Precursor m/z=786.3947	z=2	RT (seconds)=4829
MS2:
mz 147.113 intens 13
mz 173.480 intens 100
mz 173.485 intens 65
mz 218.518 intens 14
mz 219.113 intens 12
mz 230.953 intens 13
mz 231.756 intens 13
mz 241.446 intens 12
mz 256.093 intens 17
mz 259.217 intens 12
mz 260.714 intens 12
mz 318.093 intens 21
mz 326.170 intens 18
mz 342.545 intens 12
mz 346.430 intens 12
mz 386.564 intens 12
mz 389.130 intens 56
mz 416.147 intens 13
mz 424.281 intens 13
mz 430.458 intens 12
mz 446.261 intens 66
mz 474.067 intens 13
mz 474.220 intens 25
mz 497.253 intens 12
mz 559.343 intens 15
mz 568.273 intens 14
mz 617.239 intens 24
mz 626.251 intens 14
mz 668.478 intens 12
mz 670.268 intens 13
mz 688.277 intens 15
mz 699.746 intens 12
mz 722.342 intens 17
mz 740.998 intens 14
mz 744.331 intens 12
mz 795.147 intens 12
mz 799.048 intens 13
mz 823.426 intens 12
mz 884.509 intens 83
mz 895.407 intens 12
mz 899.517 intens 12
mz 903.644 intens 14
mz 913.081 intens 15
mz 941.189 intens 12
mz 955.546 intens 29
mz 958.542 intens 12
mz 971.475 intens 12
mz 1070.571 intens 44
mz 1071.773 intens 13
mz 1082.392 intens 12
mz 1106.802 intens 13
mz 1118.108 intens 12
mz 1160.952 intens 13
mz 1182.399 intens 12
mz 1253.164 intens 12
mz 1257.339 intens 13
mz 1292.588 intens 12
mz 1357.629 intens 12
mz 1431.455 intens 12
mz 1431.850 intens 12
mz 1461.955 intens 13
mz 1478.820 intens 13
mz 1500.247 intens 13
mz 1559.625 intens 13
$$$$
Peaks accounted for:
y_1 +K 147.113
y_4 +PTT 446.261
y_5 +L 559.343
y_8 +PLD 884.509
y_9 +A 955.546
y_10 +D 1070.571
b_4 389.130
b_6 +ID 617.239
b_7 +A 688.277
b_3-H2O 256.093
b_7-H2O 670.268
internal SDD 318.093
internal PLD 326.170
What it could be:
* ASDDIDAPLDLPTTK - firm
PTMs: none | Mass error: +1.4 ppm | Bonds covered: 7 of 14 | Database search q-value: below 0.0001 | Observed mass: 1570.775 Da | Residues the ladder does not order: A1-D4, P8-D10, P12-T14

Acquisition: The specimen is from Chlamydomonas reinhardtii. The sample: material: soluble secretome of mating gametes; extract: SDS-PAGE gel slice, tryptic digest. The proteins underwent trypsin digestion. Instrument used: Orbitrap Fusion. Fragmentation used: HCD.